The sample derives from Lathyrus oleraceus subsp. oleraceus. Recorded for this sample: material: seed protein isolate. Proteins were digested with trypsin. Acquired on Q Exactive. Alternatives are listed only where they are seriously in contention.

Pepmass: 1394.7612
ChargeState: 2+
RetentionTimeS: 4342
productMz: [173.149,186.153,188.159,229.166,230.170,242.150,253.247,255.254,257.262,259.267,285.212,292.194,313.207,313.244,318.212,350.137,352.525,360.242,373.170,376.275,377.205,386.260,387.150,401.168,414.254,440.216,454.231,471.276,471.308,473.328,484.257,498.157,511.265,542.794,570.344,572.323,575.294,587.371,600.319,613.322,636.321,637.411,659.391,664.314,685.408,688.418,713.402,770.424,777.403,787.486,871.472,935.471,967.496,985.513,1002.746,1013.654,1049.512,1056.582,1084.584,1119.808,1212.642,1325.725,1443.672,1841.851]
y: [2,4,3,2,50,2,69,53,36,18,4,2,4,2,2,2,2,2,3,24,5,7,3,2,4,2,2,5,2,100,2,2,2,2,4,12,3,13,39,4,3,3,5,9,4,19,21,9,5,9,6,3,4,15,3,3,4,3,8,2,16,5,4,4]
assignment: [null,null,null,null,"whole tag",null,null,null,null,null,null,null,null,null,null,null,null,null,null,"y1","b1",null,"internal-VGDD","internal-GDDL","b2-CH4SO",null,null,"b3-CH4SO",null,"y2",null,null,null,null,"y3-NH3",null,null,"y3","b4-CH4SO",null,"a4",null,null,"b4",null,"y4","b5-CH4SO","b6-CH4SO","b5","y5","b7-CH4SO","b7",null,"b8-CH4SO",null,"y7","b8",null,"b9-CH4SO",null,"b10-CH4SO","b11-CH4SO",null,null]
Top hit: [TMT6plex]-M[Oxidation]TGEIGTNVQIVGDDLLVTNPK[TMT6plex], 99%
Error: -0.6 ppm | Bond coverage: 11 of 21 | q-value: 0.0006 | Protein match: phosphopyruvate hydratase (KIW84_031434, A0A9D4XT24) | Position in protein: 314-335 | Species: Pisum sativum | Precursor neutral mass: 2787.508 Da | Order taken from the database: T2-E4, G6-T7, V9-D15